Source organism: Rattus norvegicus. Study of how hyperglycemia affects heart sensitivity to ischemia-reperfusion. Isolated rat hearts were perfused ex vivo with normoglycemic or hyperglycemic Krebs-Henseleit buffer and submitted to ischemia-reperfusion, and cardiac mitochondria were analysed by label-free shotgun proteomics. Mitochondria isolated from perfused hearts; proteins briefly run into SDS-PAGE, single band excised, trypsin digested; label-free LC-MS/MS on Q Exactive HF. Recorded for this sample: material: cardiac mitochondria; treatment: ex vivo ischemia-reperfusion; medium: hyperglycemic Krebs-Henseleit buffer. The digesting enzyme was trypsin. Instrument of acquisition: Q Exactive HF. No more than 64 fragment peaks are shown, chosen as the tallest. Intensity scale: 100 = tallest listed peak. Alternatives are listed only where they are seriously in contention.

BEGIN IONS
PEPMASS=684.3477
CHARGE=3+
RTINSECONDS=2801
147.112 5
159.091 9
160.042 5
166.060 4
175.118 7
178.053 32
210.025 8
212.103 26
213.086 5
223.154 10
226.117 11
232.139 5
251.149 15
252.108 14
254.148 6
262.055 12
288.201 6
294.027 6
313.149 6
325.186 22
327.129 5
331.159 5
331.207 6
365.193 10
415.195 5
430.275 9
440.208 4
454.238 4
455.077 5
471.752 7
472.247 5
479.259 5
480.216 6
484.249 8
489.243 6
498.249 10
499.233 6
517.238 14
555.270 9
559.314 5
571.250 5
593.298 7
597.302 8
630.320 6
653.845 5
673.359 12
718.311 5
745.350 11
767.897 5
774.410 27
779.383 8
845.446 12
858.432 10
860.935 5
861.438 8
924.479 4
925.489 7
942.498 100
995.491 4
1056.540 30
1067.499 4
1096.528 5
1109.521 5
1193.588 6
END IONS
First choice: SDKWIDIHNPATNEVVGR
Reliability: very strong, 99%
Precursor error: -0.9 ppm
Bonds covered: 15 of 17
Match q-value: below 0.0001
Protein match: Methylmalonate-semialdehyde/malonate-semialdehyde dehydrogenase [acylating], mitochondrial (Aldh6a1, Q02253)
Location: 53-70
Protein's organism: Rattus norvegicus
Measured neutral mass: 2050.021 Da
Fragment assignments: 159.091 -> imm W | 175.118 -> y1 | 212.103 -> internal NP | 223.154 -> internal IH-CO | 232.139 -> y2 | 251.149 -> internal IH | 252.108 -> internal HN | 313.149 -> b3-H2O | 331.159 -> b3 | 331.207 -> y3 | 365.193 -> internal IHN | 415.195 -> internal WID | 430.275 -> y4 | 471.752 -> y9++ | 479.259 -> internal IDIH | 480.216 -> internal DIHN | 489.243 -> b8-H2O++ | 498.249 -> b8++ | 499.233 -> b4-H2O | 517.238 -> b4 | 555.270 -> b9++ | 559.314 -> y5 | 597.302 -> y11++ | 630.320 -> b5 | 653.845 -> y12++ | 673.359 -> y6 | 745.350 -> b6 | 767.897 -> y14++ | 774.410 -> y7 | 845.446 -> y8 | 858.432 -> b7 | 924.479 -> y9-H2O | 942.498 -> y9 | 995.491 -> b8 | 1056.540 -> y10 | 1109.521 -> b9 | 1193.588 -> y11